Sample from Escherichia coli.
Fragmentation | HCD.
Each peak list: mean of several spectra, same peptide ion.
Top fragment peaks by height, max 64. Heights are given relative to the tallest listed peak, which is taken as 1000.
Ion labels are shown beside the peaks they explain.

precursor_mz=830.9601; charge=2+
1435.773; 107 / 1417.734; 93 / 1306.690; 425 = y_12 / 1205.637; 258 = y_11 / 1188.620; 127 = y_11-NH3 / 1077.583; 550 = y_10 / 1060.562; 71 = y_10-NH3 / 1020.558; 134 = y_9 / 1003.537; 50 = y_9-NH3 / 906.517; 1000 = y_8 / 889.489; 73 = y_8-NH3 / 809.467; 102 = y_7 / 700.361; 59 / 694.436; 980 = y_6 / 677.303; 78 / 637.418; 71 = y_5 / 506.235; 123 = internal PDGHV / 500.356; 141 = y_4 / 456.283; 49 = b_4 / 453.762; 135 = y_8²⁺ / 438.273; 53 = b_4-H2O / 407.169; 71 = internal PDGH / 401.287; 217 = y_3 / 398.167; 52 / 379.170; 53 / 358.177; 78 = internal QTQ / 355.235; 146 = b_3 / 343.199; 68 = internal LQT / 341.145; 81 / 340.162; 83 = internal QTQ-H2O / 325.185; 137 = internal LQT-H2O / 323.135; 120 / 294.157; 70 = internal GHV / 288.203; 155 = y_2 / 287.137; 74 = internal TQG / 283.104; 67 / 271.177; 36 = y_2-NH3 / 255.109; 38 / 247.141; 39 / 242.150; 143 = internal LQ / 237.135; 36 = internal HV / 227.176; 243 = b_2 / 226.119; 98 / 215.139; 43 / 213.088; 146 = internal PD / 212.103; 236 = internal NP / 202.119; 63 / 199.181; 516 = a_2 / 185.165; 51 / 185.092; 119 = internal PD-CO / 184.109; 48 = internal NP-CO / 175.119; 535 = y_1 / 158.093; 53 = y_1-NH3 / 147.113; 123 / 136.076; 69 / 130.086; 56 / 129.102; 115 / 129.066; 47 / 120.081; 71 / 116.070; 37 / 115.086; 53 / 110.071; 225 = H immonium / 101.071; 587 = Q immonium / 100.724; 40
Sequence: LLQTQGNPDGHVILR (high)
Modified residues: none | Formula: C72H121N23O22 | Share of listed intensity explained: 83% | Bond coverage: 13 of 14 | Stretches of unproven order: none